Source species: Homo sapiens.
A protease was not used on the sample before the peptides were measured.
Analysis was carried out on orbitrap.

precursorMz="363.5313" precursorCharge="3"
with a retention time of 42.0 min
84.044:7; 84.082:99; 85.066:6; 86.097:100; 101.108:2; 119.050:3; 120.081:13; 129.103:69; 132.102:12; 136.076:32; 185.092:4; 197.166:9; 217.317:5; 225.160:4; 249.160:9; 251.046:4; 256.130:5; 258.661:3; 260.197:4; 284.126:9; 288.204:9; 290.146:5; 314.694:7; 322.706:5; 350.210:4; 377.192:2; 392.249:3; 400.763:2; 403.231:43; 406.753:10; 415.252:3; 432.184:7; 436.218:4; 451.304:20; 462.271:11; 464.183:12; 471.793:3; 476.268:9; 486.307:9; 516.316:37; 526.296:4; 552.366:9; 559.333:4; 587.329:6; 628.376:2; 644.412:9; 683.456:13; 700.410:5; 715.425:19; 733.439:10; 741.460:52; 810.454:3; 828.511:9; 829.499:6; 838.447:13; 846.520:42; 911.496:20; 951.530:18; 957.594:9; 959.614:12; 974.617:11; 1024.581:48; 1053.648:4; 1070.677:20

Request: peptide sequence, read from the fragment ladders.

Precursor at m/z 363.5313 and 3+, hence neutral mass 1087.572 Da.

Beginning at water plus a proton (19.018), read the y ions from the C-terminus:
y1 132.102: +113.084 = L/I
y2 288.204: +156.102 = R
y3 403.231: +115.027 = D
y4 516.316: +113.085 = L/I
y5 644.412: +128.096 = K
y6 741.460: +97.048 = P
Subtracting the last y ion from MH+: 347.12 = a gap of unknown composition

Combined: (347.12 Da)PKLDRL. These steps give only the mass of each gap. Leu and Ile weigh the same, so both are written L.

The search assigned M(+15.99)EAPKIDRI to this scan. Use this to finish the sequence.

M(+15.99)EA weighs 347.115, for the gap of 347.12.
Peptide mass: 1087.570 Da (calculated).

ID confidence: high
Labelled peaks:
| m/z | ion |
|---|---|
| 84.044 | immonium E-18 |
| 84.082 | immonium K-17 |
| 86.097 | immonium L/I |
| 101.108 | immonium K |
| 132.102 | y1 |
| 258.661 | y4^2 |
| 284.126 | b3-64 |
| 288.204 | y2 |
| 322.706 | y5^2 |
| 403.231 | y3 |
| 406.753 | y7^2 |
| 462.271 | y8-18^2 |
| 516.316 | y4 |
| 644.412 | y5 |
| 741.460 | y6 |